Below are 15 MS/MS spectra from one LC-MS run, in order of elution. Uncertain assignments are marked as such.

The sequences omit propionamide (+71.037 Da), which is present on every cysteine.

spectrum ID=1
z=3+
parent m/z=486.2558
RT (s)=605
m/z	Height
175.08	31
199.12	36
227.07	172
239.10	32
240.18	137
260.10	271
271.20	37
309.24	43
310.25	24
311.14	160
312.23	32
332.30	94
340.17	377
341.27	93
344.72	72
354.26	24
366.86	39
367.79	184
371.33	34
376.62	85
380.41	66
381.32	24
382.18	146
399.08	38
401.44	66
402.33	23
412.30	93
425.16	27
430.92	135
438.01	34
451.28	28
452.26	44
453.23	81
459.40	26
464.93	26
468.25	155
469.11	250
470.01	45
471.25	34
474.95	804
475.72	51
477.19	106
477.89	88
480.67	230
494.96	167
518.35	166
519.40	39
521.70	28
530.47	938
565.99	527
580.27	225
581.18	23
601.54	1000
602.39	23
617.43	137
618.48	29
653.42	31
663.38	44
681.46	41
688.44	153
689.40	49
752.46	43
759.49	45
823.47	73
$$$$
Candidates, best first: none found

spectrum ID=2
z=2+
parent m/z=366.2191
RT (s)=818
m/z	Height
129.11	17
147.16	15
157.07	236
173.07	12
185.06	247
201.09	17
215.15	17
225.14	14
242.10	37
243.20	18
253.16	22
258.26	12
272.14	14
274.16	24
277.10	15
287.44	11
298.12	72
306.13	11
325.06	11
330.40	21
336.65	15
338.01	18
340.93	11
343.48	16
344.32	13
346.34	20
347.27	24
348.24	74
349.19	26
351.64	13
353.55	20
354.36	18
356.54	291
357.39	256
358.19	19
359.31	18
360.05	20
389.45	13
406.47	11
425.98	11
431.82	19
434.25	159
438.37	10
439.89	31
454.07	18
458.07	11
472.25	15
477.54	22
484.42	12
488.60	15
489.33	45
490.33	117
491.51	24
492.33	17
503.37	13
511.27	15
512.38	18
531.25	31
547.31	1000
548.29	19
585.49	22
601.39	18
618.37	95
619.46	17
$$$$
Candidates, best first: none found

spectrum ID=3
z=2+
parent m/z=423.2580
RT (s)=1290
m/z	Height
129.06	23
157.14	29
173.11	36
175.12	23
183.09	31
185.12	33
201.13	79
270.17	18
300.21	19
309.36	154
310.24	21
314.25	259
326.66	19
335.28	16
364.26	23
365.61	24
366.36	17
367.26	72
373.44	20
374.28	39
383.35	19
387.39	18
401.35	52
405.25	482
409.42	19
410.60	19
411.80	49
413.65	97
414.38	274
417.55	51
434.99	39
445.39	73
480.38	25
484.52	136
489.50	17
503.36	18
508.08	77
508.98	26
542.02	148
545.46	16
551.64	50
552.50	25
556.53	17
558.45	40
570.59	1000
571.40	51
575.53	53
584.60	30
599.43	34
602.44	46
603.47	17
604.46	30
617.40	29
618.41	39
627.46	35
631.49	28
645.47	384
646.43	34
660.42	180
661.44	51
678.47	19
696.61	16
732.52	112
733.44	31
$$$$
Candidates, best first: {"ISSIAGVAK": "fairly confident"}
Precursor mass error: -0.4 ppm
Peak labels: 374.28 -> y4, 445.39 -> y5 +A, 558.45 -> y6 +I, 645.47 -> y7 +S, 732.52 -> y8 +S, 401.35 -> b4, 627.46 -> y7-H2O, 314.25 -> y7-H2O(2+), 414.38 -> precursor-H2O(2+), 646.43 -> y7+i, 733.44 -> y8+i

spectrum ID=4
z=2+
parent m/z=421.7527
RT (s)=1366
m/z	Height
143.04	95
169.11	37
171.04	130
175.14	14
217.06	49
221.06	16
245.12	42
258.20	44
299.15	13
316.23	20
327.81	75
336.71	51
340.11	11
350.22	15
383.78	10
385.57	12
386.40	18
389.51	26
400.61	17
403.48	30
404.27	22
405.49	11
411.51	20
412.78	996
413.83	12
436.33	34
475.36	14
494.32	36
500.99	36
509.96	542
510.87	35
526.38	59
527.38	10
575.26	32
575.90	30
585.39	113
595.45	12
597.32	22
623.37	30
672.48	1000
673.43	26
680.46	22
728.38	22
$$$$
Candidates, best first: {"AVSPELVK": "leaning"}
Peak labels: 585.39 -> y5, 672.48 -> y6 +S, 336.71 -> y6(2+), 171.04 -> b2 +AV, 258.20 -> b3 +S, 597.32 -> b6 +PEL, 143.04 -> a2, 412.78 -> precursor-H2O(2+), 673.43 -> y6+i

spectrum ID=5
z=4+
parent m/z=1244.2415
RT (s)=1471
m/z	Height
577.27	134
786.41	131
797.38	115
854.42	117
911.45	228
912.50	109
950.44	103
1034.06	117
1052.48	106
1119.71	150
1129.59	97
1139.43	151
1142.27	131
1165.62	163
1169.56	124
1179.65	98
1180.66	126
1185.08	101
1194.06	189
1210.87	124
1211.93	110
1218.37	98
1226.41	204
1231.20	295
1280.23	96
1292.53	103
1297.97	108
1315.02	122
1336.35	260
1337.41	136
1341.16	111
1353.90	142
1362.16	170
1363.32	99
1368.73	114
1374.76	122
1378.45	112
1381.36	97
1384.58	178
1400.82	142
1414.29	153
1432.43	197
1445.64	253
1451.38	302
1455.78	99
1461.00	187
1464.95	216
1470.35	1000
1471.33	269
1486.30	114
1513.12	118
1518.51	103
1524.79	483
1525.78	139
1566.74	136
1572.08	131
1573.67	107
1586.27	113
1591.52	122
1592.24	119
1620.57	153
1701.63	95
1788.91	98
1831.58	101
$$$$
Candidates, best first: no peptide assigned

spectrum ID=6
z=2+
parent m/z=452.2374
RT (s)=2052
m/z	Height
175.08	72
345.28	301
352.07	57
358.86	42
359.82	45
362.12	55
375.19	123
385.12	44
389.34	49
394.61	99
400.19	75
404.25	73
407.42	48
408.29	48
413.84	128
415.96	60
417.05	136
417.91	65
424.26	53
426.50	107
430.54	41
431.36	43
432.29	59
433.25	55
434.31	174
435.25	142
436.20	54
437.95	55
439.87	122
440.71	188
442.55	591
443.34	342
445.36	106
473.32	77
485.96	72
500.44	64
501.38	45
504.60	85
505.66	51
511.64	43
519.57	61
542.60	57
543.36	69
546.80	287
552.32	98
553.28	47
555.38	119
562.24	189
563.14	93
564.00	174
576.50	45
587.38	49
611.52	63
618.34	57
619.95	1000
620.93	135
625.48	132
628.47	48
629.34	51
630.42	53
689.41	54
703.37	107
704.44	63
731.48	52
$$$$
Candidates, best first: {"DVHYLTR": "fairly confident"}
Precursor mass error: -0.8 ppm
Peak labels: 175.08 -> y1 +R, 389.34 -> y3 +LT, 552.32 -> y4 +Y, 689.41 -> y5 +H, 345.28 -> y5(2+), 352.07 -> b3 +DVH, 553.28 -> y4+i

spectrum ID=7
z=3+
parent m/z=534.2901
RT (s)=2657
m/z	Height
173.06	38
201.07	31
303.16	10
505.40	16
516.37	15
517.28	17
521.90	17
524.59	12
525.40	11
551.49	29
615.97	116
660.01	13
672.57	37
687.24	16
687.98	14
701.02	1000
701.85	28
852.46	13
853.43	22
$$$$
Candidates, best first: {"SLGIEPVASELSDKR": "fairly confident"}
Precursor mass error: +1.0 ppm
Peak labels: 551.49 -> y10(2+), 615.97 -> y11(2+) +E, 672.57 -> y12(2+) +I, 701.02 -> y13(2+) +G, 201.07 -> b2 +SL, 173.06 -> a2

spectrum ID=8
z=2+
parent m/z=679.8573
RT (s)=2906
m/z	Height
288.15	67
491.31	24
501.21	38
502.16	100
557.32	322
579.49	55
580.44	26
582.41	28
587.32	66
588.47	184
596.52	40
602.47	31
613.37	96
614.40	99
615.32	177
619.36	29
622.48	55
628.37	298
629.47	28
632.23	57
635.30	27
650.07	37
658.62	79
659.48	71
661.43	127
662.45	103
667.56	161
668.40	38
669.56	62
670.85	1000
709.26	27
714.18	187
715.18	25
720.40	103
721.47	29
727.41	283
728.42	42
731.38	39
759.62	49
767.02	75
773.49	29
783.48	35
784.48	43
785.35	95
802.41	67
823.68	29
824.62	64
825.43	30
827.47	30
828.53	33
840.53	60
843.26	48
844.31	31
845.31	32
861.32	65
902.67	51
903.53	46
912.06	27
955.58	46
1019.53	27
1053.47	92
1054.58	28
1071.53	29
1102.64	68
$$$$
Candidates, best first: {"QQFDIVAPGDIR": "confident"}
Precursor mass error: +0.8 ppm
Peak labels: 288.15 -> y2 +IR, 557.32 -> y5 +PGD, 628.37 -> y6 +A, 727.41 -> y7 +V, 840.53 -> y8 +I, 955.58 -> y9 +D, 1102.64 -> y10 +F, 632.23 -> b5, 731.38 -> b6 +V, 802.41 -> b7 +A, 1071.53 -> b10 +PGD, 501.21 -> b4-H2O, 502.16 -> b4-NH3, 614.40 -> b5-H2O, 615.32 -> b5-NH3, 784.48 -> b7-H2O, 785.35 -> b7-NH3, 1053.47 -> b10-H2O, 491.31 -> a4, 670.85 -> precursor-H2O(2+), 629.47 -> y6+i, 728.42 -> y7+i

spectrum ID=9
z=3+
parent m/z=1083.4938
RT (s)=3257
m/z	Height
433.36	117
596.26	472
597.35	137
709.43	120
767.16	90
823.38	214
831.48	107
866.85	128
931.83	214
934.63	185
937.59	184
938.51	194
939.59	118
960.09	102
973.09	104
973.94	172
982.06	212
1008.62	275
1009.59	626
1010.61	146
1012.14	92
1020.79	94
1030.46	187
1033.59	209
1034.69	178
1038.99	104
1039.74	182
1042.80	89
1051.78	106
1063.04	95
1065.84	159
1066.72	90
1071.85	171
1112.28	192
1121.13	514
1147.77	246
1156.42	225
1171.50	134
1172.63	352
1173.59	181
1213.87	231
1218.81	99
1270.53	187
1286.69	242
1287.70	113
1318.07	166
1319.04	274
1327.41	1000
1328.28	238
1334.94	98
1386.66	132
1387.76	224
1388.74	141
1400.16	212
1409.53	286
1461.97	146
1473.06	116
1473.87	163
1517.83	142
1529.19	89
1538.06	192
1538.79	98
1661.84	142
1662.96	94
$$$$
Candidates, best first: no confident match

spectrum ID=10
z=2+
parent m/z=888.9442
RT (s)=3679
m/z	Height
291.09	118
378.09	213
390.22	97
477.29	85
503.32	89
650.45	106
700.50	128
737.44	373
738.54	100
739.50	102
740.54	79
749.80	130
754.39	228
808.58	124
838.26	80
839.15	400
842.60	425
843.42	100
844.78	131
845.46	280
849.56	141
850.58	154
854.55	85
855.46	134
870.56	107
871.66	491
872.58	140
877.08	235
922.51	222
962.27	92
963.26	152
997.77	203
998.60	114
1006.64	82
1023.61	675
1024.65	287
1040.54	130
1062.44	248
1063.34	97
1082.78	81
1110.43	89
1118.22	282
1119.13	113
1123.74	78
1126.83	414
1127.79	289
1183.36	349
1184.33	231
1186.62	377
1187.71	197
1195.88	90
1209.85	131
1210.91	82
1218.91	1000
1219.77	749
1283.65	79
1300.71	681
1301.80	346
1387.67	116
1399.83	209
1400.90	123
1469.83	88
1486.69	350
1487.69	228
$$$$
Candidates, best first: unassigned

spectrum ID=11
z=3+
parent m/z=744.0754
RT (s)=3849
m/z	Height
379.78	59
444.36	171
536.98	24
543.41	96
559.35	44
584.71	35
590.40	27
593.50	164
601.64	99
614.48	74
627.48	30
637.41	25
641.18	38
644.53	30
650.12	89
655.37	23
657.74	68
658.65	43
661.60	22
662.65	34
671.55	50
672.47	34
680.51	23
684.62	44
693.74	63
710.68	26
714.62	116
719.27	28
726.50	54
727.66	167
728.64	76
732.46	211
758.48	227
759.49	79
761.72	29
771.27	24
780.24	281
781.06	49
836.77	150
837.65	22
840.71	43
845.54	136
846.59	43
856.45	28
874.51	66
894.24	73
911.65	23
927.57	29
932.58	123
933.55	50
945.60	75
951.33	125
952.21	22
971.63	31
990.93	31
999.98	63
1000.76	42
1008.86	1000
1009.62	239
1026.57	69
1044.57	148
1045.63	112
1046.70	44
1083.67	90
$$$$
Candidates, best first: no reliable match

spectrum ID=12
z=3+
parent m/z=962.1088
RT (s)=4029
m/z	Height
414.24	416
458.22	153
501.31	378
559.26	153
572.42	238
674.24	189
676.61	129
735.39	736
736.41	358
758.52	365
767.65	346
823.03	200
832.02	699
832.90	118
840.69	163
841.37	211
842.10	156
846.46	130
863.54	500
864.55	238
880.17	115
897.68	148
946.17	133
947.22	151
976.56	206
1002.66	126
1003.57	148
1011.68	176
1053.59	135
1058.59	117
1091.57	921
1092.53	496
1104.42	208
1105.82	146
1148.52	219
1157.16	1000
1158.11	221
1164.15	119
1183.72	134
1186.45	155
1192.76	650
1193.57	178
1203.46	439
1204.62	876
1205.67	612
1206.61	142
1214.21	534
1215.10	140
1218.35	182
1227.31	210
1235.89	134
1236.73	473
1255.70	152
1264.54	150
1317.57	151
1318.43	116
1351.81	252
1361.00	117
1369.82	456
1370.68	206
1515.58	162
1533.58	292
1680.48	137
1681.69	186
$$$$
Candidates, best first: not identified

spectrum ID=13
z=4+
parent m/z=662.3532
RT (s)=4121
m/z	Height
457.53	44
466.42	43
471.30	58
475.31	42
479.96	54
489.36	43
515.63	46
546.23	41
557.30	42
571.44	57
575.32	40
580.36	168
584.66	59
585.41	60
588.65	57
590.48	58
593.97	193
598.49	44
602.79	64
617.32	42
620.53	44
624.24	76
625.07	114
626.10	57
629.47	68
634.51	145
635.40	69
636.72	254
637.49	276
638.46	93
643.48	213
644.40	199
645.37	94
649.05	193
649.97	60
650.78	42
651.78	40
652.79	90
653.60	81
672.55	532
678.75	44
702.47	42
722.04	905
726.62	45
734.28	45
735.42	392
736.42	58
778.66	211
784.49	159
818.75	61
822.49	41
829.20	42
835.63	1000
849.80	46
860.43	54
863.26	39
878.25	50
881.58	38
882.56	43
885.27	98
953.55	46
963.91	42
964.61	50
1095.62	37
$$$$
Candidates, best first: {"EKVESFGTVNLVAIEELEELKNR": "fairly confident"}
Precursor mass error: -2.8 ppm
Peak labels: 580.36 -> y9(2+), 672.55 -> y11(2+) +AI, 722.04 -> y12(2+) +V, 778.66 -> y13(2+) +L, 835.63 -> y14(2+) +N, 885.27 -> y15(2+) +V, 652.79 -> b12(2+), 860.43 -> b8-H2O, 593.97 -> b11-H2O(2+), 735.42 -> b14-H2O(2+), 643.48 -> b12-H2O(2+) or y17(3+)

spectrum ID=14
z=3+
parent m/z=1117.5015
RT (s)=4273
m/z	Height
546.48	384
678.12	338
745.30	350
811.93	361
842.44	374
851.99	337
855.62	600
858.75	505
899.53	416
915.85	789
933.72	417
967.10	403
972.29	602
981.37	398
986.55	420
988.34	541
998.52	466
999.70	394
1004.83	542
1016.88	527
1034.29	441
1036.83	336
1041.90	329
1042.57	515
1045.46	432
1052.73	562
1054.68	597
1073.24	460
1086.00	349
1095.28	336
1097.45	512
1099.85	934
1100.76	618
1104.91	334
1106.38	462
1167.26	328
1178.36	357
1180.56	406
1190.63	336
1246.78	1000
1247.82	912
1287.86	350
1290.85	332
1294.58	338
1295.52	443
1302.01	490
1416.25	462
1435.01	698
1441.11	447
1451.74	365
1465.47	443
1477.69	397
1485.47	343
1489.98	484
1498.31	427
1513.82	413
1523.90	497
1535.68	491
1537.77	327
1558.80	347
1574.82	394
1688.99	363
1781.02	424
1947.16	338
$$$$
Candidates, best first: no peptide assigned

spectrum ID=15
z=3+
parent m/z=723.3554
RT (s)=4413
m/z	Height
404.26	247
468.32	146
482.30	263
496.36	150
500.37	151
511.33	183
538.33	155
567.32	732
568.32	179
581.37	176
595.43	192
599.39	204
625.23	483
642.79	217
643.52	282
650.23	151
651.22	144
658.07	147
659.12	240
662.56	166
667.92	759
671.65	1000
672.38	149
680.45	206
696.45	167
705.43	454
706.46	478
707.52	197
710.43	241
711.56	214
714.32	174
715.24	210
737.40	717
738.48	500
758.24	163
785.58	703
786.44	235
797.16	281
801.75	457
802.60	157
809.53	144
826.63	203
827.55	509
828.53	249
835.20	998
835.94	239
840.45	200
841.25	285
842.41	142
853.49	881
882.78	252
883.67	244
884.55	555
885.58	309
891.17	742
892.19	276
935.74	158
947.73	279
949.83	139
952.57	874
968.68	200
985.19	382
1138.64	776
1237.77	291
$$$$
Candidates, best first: no reliable match

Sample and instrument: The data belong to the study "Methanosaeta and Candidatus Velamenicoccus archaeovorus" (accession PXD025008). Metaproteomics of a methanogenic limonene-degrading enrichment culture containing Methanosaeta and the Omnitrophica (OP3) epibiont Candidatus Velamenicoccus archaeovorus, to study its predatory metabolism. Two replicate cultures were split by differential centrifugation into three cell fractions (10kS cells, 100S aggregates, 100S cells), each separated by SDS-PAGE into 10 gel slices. The protease used was trypsin. Setup: LTQ Orbitrap Velos, CID. Fragment tolerance: 0.5 m/z.